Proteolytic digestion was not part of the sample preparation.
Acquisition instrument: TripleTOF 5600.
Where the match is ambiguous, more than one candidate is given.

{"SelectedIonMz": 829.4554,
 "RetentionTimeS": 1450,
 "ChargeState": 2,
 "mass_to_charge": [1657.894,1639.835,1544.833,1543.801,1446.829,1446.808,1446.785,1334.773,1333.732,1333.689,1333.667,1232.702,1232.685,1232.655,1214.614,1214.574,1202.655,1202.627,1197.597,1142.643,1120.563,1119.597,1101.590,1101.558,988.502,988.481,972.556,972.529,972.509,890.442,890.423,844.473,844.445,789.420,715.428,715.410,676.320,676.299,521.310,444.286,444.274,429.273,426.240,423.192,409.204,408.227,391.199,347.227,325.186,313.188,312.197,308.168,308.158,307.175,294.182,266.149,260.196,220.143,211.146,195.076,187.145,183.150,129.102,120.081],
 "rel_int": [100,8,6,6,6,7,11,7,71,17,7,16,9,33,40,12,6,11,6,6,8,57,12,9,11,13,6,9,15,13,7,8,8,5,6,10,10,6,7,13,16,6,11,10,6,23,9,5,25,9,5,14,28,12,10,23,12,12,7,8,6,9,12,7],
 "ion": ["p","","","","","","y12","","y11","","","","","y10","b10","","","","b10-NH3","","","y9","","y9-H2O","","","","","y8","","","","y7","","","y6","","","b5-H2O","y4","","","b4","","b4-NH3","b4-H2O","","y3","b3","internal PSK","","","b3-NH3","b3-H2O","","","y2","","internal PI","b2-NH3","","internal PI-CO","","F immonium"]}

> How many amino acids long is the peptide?
14 residues in total.

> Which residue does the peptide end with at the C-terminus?
Leucine or isoleucine, L/I.

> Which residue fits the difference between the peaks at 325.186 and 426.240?
Subtraction gives 101.054, which matches the residue mass of threonine (T) (101.048).

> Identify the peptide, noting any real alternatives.
NPITIFQERDPSKI
Match confidence: near certain, 99%